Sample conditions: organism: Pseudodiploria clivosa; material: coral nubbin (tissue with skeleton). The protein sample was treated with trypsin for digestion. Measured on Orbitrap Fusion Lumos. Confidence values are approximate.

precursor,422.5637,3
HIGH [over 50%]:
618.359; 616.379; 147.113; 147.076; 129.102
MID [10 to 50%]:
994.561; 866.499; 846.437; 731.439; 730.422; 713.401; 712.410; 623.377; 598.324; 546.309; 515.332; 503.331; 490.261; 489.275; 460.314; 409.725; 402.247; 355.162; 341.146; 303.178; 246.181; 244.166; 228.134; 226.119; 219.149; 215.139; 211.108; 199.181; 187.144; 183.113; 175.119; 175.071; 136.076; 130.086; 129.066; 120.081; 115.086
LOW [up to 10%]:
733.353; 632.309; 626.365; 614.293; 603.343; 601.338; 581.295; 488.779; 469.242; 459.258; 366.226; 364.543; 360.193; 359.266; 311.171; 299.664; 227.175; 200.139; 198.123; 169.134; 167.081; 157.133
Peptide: SSPQDKYTLVK (confidence 0.99)
PTMs: none
Chemical formula: C56H92N14O19
Precursor error: +2.3 ppm
Explained intensity: 37%
Bond coverage: 8 of 10
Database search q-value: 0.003
Neutral mass: 1264.669 Da
Residues the ladder does not order: D5-K6
Peak identities:
y1-H2O+ 129.10
y1-NH3+ 130.09
imm Y 136.08
a2+ 147.08
y1+ 147.11
b2+ 175.07
y2+ 246.18
internal PQD 341.15
y3+ 359.27
y9+++ 364.54
y4+ 460.31
internal PQDK 469.24
y8-H2O++ 488.78
y9++ 546.31
y5+ 623.38
internal PQDKYT 733.35
y7+ 866.50
y8+ 994.56